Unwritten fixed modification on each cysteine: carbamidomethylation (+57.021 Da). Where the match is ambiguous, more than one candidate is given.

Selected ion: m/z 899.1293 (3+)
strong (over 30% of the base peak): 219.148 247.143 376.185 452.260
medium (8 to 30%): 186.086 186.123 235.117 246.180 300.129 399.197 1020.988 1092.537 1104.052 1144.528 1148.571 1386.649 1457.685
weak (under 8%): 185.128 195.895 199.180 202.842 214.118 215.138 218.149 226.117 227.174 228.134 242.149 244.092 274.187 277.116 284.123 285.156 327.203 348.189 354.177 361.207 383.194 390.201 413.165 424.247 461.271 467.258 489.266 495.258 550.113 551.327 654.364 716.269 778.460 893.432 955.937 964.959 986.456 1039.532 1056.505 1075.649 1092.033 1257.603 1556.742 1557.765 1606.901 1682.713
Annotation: y2 = 218.149, y4 = 452.260, y5 = 551.327, y7 = 778.460, y10 = 1075.649, y15 = 1606.901, y21^2 = 1104.052, b2 = 247.143, b3 = 376.185, b4 = 489.266, b13-H2O = 1386.649, a2 = 219.148, a3 = 348.189, a4 = 461.271, internal AL = 185.128, internal LL-CO = 199.180, internal LL = 227.174, internal LN = 228.134, internal PH = 235.117, internal FE = 277.116, internal PAD = 284.123, internal NLV = 327.203, internal FEL = 390.201, internal PADE = 413.165
Best hit: VFELPADETSDISDTALLNLVPHAK, probable
Modified residues: none; Formula: C120H191N29O41; Theoretical neutral mass: 2694.3752 Da; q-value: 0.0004; Source protein: L-type lectin-like domain-containing protein (TRIADDRAFT_28425, B3S302); Precursor neutral mass: 2694.366 Da; Residues whose order the peaks leave open: V1-F2, P5-S10, D11-T15, A16-L18, N19-L20, P22-H23, A24-K25
Likely interfering peptide: NANVLAALQDGAVAELGTHDELMDVK, 3+, precursor 898.78. Ions: b2 = 186.086, y2 = 246.180, b3 = 300.129, y3 = 361.207, b4 = 399.197, y8 = 986.456, y10 = 1144.528, y11 = 1257.603, y13 = 1457.685

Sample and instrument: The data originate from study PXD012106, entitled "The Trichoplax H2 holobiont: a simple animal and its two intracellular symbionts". The sample material stems from Trichoplax sp. H2. Experimental condition: material: whole animals. For digestion, trypsin was used. Mass spectrometer: Q Exactive. Fragmentation method: HCD.